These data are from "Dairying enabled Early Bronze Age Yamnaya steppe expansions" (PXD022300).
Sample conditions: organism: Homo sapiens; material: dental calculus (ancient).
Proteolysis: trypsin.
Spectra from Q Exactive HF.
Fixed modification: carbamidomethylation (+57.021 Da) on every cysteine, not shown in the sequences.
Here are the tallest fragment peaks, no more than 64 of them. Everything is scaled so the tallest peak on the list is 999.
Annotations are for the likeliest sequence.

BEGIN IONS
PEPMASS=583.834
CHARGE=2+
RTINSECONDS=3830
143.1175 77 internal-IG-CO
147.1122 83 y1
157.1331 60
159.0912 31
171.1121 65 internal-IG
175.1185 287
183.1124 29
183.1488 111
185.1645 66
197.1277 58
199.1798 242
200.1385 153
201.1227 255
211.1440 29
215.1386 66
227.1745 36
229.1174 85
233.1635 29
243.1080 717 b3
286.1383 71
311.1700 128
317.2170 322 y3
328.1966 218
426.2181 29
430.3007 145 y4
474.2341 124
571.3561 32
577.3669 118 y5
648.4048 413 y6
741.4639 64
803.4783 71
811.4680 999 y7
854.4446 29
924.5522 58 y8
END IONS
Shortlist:
- AGNIYAFIGLK [high]
Mods: none | Chemical formula: C56H87N13O14 | Monoisotopic mass: 1165.6495 Da | Intensity explained: 57% | Backbone bonds with an ion: 7 of 10 | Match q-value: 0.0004 | Precursor neutral mass: 1165.653 Da | Order taken from the database: A1-N3, G9-L10